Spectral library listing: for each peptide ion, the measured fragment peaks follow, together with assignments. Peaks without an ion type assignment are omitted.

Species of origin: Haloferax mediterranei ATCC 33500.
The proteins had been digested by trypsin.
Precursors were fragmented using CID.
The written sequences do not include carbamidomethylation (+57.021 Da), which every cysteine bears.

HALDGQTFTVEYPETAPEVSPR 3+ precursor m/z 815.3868
70.064/5386 (Imm-P)
72.079/2709 (Imm-V)
101.069/998 (Imm-Q)
102.055/1722 (Imm-E)
120.081/927 (Imm-F)
136.075/9129 (Imm-Y)
173.126/948 (int TV-CO)
175.118/888 (y1)
201.123/1148 (int TV)
209.102/1325 (b2)
227.101/1351 (int PE)
272.170/1620 (y2)
310.137/1909 (int PET-H2O)
328.150/2282 (int PET)
342.687/1095 (y6²⁺)
353.169/1200 (b7-H2O²⁺)
359.208/1054 (y3)
426.706/959 (b8-H2O²⁺)
437.208/1527 (b4)
477.227/1212 (b9-H2O²⁺)
486.224/2210 (b9²⁺)
526.764/5220 (b10-H2O²⁺)
533.268/1123 (y10-NH3²⁺)
535.769/939 (b10²⁺)
541.776/9999 (y10²⁺)
591.280/1265 (b11-H2O²⁺)
600.277/1753 (b11²⁺)
622.290/847 (b6)
623.307/2494 (y11²⁺)
684.361/5858 (y6)
723.337/1268 (b7)
755.409/1565 (y7)
856.445/1368 (y8)
953.438/1012 (b9-H2O)
971.472/1327 (b9)
985.494/990 (y9)
1082.545/6152 (y10)
1199.559/3262 (b11)
1245.605/1570 (y11)
1362.625/2608 (b12)
Confidence: 90%